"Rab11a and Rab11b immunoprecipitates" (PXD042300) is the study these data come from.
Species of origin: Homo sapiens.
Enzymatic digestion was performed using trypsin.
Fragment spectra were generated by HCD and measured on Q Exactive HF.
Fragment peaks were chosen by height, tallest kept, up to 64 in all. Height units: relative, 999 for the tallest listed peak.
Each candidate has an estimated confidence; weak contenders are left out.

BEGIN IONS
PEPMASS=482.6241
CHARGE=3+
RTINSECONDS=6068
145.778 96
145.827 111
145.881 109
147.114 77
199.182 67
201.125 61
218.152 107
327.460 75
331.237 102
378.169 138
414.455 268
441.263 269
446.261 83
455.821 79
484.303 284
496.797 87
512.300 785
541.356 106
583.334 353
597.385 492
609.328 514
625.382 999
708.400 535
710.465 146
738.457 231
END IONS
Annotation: 147.114 = y1 | 218.152 = y2 | 331.237 = y3 | 446.261 = y4 | 609.328 = y5 | 708.400 = y6 | 441.263 = b5 | 512.300 = b6 | 625.382 = b7 | 738.457 = b8 | 201.125 = y2-NH3 | 484.303 = a6 | 597.385 = a7 | 378.169 = int. VYD
Possible identities:
1. RGAVGALLVYDIAK (secure, 99%)
Mods: none; Molecular formula: C66H112N18O18; Explained intensity: 76%; Backbone bonds with an ion: 9 of 13; Cleavage: one end was not made by the enzyme; Residues the ladder does not order: R1-G5